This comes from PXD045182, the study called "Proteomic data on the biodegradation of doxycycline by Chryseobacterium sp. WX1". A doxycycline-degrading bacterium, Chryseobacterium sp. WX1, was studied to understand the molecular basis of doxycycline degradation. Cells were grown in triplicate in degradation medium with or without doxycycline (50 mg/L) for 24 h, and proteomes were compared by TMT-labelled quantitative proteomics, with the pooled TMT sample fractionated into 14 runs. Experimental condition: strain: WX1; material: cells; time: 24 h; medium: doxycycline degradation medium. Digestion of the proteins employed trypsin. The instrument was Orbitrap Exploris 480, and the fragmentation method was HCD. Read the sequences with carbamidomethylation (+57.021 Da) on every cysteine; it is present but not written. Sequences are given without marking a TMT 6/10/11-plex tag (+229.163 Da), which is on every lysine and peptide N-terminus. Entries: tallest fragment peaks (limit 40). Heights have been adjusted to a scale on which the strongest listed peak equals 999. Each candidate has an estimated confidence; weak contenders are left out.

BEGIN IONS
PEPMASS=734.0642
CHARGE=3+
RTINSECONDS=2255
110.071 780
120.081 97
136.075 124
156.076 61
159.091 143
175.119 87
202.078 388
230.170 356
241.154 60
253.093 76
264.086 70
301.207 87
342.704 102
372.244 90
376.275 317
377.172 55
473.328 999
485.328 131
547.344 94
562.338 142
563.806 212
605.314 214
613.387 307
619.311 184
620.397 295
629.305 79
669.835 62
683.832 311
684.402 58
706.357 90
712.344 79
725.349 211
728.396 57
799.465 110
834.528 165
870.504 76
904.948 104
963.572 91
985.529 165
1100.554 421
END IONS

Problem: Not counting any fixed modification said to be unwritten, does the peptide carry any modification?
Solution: Modifications to report: none.

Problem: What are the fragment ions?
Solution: 376.275 is y1 | 473.328 is y2 | 620.397 is y3 | 834.528 is y5 | 963.572 is y6 | 301.207 is b1 | 372.244 is b2 | 485.328 is b3 | 613.387 is b4 | 799.465 is b5 | 870.504 is b6 | 985.529 is b7 | 1100.554 is b8 | 619.311 is b9++ | 683.832 is b10++ | 725.349 is b11-H2O++ | 728.396 is prec-NH3+++ | 253.093 is int. DH | 110.071 is H immonium | 120.081 is F immonium | 159.091 is W immonium | 230.170 is tag ion

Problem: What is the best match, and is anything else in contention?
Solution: AALQWADDHETLFPK (prob. 99%)